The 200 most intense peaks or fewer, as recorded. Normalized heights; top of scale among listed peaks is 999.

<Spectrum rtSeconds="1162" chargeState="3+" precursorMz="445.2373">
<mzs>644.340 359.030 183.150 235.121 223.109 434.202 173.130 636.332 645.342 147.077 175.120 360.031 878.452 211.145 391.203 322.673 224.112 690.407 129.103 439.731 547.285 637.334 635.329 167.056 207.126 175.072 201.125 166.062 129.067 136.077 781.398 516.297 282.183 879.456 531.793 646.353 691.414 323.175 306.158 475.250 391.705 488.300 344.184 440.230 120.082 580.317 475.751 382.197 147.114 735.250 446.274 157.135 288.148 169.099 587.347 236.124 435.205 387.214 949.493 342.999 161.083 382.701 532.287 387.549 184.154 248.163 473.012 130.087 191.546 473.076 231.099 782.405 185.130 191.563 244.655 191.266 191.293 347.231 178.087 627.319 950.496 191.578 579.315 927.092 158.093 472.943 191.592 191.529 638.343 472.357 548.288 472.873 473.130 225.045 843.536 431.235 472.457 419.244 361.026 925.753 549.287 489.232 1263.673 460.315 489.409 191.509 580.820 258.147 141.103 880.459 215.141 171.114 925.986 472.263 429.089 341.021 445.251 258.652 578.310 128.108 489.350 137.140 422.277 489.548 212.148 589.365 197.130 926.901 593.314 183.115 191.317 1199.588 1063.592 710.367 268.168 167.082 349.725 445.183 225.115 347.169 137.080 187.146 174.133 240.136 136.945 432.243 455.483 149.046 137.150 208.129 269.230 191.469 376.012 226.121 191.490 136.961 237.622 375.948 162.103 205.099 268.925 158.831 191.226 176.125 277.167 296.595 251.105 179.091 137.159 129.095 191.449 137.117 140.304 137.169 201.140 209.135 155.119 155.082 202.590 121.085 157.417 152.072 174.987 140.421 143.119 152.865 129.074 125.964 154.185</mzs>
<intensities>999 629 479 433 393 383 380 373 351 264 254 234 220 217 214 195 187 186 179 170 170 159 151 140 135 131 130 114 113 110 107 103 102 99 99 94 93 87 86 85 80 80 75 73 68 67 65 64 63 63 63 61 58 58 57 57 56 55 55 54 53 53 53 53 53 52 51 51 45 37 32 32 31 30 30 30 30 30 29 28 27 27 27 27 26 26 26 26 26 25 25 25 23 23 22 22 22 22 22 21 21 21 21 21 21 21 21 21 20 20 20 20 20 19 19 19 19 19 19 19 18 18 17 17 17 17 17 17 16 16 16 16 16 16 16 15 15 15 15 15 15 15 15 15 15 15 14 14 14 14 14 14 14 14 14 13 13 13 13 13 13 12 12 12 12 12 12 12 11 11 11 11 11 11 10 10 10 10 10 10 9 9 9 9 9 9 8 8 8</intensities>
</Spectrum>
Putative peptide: SSPLAPHPISGDR
Match probability: 99%
Precursor error: +8.6 ppm; Share of listed intensity explained: 39%; Protein match: Structure-specific endonuclease subunit SLX4 (SLX4, Q8IY92); Precursor neutral mass: 1332.690 Da; Order not shown by the fragments: G11-D12
Fragment assignments:
175.12 → y1 +R
347.17 → y3 +GD
434.20 → y4 +S
547.29 → y5 +I
644.34 → y6 +P
322.67 → y6^2
781.40 → y7 +H
391.20 → y7^2
878.45 → y8 +P
439.73 → y8^2
949.49 → y9 +A
475.25 → y9^2
531.79 → y10^2 +L
580.32 → y11^2 +P
387.21 → y11^3
175.07 → b2 +SS
158.09 → y1-NH3
627.32 → y6-NH3
382.20 → y7-H2O^2
147.08 → a2
240.14 → internal ISG-H2O
258.15 → internal ISG
282.18 → internal PLA
306.16 → internal APH
419.24 → internal LAPH
516.30 → internal PLAPH
532.29 → internal PHPIS
176.13 → y1 M+1
323.18 → y6^2 M+1
382.70 → y7-H2O^2 M+1
387.55 → y11^3 M+1
391.71 → y7^2 M+1
435.21 → y4 M+1
440.23 → y8^2 M+1
475.75 → y9^2 M+1
548.29 → y5 M+1
580.82 → y11^2 M+1
645.34 → y6 M+1
782.41 → y7 M+1
879.46 → y8 M+1
880.46 → y8 M+2
950.50 → y9 M+1

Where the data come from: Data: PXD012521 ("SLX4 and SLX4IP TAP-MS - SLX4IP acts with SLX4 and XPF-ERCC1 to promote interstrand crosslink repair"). Origin (species): Homo sapiens. Sample conditions: strain: HEK293T; material: cells; treatment: untreated; extract: tandem affinity purification (streptavidin and S-protein beads). Enzyme: trypsin. MS/MS on Q Exactive, fragmentation by HCD.